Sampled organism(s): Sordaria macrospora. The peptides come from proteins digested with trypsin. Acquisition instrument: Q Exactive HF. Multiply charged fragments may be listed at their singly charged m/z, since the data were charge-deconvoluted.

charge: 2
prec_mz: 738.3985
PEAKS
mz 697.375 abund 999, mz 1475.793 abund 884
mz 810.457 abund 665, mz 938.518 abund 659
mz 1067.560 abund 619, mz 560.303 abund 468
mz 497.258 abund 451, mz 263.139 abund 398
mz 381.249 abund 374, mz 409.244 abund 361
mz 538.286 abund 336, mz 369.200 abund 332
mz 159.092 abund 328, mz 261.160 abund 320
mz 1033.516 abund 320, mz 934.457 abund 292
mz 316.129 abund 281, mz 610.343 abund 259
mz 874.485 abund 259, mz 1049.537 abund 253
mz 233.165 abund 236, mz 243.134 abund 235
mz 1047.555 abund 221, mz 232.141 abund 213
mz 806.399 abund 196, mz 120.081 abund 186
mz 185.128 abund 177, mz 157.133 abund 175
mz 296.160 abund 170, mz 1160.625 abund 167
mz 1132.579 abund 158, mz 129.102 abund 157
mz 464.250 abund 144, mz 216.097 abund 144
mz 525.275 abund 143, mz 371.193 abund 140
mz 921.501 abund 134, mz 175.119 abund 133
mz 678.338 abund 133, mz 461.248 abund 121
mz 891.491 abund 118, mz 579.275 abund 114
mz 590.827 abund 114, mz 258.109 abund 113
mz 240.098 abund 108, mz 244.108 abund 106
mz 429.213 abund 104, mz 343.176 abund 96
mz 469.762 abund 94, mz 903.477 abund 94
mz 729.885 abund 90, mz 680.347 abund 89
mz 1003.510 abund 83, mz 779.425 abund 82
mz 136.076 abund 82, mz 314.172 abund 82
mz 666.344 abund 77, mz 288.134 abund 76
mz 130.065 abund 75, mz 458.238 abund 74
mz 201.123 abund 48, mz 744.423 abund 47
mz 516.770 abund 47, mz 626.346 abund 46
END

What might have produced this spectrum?
  (pyro)-QLALEQLSIQHGR (99%)

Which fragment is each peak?
- 157.133: int. LA-CO
- 175.119: y1
- 185.128: int. LA
- 201.123: int. LS
- 232.141: y2
- 240.098: int. EQ-H2O
- 243.134: int. LE
- 258.109: int. EQ
- 296.160: b3
- 314.172: int. ALE
- 369.200: y3
- 371.193: int. LEQ
- 381.249: a4
- 409.244: b4
- 461.248: y8-NH3(2+)
- 469.762: y8(2+)
- 497.258: y4
- 525.275: y9-H2O(2+)
- 538.286: b5
- 590.827: y10(2+)
- 610.343: y5
- 626.346: y11(2+)
- 666.344: b6
- 680.347: y6-NH3
- 697.375: y6
- 729.885: p-NH3(2+)
- 779.425: b7
- 810.457: y7
- 938.518: y8
- 1067.560: y9
- 1475.793: p